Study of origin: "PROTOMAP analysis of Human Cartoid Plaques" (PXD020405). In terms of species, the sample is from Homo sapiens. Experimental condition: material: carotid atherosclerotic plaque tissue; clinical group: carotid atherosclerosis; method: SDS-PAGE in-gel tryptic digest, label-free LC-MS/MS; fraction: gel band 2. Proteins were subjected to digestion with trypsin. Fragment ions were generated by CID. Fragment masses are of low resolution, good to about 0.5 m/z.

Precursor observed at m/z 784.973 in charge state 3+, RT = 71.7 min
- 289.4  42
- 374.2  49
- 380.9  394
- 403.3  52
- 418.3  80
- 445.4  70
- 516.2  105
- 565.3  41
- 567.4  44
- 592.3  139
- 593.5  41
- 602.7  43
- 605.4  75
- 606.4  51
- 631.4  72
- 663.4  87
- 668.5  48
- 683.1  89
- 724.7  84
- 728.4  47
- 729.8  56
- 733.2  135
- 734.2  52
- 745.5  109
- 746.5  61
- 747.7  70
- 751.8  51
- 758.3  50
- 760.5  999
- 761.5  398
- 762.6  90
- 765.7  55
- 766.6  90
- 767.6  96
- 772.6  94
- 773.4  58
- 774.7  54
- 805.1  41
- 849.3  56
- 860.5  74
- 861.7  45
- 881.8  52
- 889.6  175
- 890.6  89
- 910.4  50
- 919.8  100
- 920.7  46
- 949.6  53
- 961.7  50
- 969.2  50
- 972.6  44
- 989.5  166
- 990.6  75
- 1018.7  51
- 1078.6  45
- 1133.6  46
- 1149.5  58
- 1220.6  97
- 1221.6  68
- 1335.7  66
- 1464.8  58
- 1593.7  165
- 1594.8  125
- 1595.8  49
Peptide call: LEC(+57.02)IDNDEC(+57.02)ADEEPAC(+71.04)EGGR, highly likely
Modified residues: carbamidomethylation on C3, carbamidomethylation on C9 and propionamide on C16; Formula: C90H141N27O41S3; Calculated monoisotopic mass: 2351.8940 Da; Explained intensity: 73%; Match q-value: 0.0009; Protein match: Latent-transforming growth factor beta-binding protein 4 (LTBP4, Q8N2S1); Protein's organism: Homo sapiens
Ions assigned: y3 at 289.4, y7 2+ at 380.9, b3 at 403.3, y4 at 418.3, y8 2+ at 445.4, b4 at 516.2, y10 2+ at 567.4, y5 at 592.3, y5 isotope at 593.5, b5 at 631.4, y6 at 663.4, b11 2+ at 668.5, y12 2+ at 683.1, b6-NH3 at 728.4, b12 2+ at 733.2, b6 at 745.5, b6 isotope at 746.5, y13 2+ at 747.7, y7 at 760.5, y7 isotope at 761.5, y14 2+ at 805.1, b7 at 860.5, y8 at 889.6, y8 isotope at 890.6, y16 2+ at 919.8, b8-NH3 at 972.6, b8 at 989.5, b8 isotope at 990.6, y10 at 1133.6, b9 at 1149.5, b10 at 1220.6, b10 isotope at 1221.6, b11 at 1335.7, b13 at 1593.7, b13 isotope at 1594.8